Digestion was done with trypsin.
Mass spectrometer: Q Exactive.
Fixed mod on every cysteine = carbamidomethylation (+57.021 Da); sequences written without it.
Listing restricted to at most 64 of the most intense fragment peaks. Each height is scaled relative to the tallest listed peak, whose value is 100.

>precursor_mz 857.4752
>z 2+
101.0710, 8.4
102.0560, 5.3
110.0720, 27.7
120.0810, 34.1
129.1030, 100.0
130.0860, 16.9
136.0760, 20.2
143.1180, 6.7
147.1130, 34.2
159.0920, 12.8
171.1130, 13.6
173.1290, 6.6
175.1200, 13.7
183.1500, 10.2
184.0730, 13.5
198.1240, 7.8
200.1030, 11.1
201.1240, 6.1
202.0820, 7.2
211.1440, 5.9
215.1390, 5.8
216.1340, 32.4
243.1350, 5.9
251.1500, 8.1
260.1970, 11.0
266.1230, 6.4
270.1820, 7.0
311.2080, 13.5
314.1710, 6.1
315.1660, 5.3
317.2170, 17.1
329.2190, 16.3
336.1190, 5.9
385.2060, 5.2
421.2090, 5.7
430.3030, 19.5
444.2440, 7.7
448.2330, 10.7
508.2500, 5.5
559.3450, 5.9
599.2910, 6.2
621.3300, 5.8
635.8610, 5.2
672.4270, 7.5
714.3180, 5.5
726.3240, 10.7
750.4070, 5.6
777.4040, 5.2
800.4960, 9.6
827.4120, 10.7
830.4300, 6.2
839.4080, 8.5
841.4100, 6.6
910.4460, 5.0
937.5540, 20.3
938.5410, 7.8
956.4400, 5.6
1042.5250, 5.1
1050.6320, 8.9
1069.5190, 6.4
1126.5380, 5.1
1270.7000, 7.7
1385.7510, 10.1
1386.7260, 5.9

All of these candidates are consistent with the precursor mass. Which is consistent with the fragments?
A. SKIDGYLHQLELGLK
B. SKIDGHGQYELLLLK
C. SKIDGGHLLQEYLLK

A

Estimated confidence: fairly high
Peak assignments:
m/z 101.07: immonium Q
m/z 102.06: immonium E
m/z 110.07: immonium H
m/z 129.10: y1-H2O
m/z 130.09: y1-NH3
m/z 136.08: immonium Y
m/z 143.12: internal LG-CO
m/z 147.11: y1
m/z 171.11: internal LG
m/z 198.12: b2-H2O
m/z 215.14: internal LE-CO
m/z 216.13: b2
m/z 243.14: internal LE
m/z 251.15: internal LH
m/z 260.20: y2
m/z 266.12: internal HQ
m/z 311.21: b3-H2O
m/z 317.22: y3
m/z 329.22: b3
m/z 336.12: internal DGY
m/z 430.30: y4
m/z 444.24: b4
m/z 508.25: internal HQLE
m/z 559.35: y5
m/z 635.86: y11++
m/z 672.43: y6
m/z 777.40: b7
m/z 800.50: y7
m/z 937.55: y8
m/z 1042.53: b9
m/z 1050.63: y9
m/z 1270.70: y11
m/z 1385.75: y12